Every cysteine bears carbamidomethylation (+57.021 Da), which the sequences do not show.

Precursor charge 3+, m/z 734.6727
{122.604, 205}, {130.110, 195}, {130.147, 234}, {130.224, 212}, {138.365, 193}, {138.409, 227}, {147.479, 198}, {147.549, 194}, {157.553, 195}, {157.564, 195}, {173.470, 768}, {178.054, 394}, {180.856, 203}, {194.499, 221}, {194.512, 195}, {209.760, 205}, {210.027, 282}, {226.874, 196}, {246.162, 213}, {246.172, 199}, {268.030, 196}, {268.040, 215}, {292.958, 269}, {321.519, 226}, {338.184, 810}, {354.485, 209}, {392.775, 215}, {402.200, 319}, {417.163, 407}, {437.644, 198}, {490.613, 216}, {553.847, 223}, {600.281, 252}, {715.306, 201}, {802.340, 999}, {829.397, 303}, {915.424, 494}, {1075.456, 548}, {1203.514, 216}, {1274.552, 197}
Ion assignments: y2 = 338.184; b4 = 417.163; y4 = 600.281; y5 = 715.306; y6 = 802.340; b8 = 829.397; y7 = 915.424; y8 = 1075.456; y9 = 1203.514; y10 = 1274.552
Match: VSDDVIAEVAQCLSDFDYR (very strong, 99%)
Modified residues: only the fixed ones; Formula: C94H144N24O35S; Share of listed intensity explained: 38%; Bond coverage: 10 of 18; From protein: BatD (KsCSTR_19080, Q1Q2F8); Measured neutral mass: 2200.996 Da

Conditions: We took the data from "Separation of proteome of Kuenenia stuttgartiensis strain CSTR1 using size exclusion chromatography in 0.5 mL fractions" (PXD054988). organism=Candidatus Kuenenia stuttgartensis. Sample details: run type: fraction series; strain: CSTR1; material: cell extract; extract: size exclusion fraction F4 (0.5 mL); fraction: F4. Protease for the digest: trypsin. Spectra were recorded on Orbitrap Fusion using HCD fragmentation.